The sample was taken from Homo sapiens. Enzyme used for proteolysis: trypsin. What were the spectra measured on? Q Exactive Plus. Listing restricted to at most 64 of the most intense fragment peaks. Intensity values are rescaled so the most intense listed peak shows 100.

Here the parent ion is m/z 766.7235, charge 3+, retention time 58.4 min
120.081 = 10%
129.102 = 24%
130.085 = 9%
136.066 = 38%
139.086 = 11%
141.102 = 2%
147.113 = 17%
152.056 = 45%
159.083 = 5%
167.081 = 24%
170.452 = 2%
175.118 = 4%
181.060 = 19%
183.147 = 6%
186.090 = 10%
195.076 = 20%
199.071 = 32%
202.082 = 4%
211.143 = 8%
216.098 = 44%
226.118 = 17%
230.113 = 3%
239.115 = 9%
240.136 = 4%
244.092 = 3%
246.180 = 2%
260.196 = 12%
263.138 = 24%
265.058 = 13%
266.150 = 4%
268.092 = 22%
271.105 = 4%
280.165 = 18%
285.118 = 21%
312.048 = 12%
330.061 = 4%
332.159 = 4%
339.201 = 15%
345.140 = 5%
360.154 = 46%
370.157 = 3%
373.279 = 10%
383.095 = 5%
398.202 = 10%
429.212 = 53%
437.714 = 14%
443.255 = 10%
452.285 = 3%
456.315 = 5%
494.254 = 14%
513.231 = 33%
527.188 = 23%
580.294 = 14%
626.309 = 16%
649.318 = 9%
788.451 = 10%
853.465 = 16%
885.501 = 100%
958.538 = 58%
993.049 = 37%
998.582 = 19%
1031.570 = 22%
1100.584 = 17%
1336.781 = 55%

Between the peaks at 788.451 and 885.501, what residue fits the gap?
Difference 97.050, in line with proline (P) (residue mass 97.053).

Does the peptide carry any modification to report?
Yes, the peptide is modified: phosphorylation on S3.

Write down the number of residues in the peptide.
20 residues.

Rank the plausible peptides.
SQS(+79.97)PLMTHPQILPATQDILK, 0.99

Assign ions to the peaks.
y1-18 at 129.102, y1-17 at 130.085, y1 at 147.113, int PL-28 at 183.147, b2-17 at 199.071, int PL at 211.143, b2 at 216.098, int PQ at 226.118, int TQ at 230.113, int TH at 239.115, int QD at 244.092, y2 at 260.196, int S(+79.97)P at 265.058, b3-98 at 285.118, int PQI at 339.201, int TQD at 345.140, int MTH at 370.157, y3 at 373.279, b3 at 383.095, int PATQ at 398.202, y8^2 at 443.255, int PQIL at 452.285, int PATQD at 513.231, int PLMTH at 580.294, int PATQDI at 626.309, y7 at 788.451, y15^2 at 853.465, y8 at 885.501, y17^2 at 958.538, y18-98^2 at 993.049, y9 at 998.582, y12 at 1336.781

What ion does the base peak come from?
Ion: y8. m/z: 885.501. Corresponds to the last 8 residues (PATQDILK), charge 1+.

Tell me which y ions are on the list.
y1, y2, y3, y7, y8, y9, y12, y15 and y17.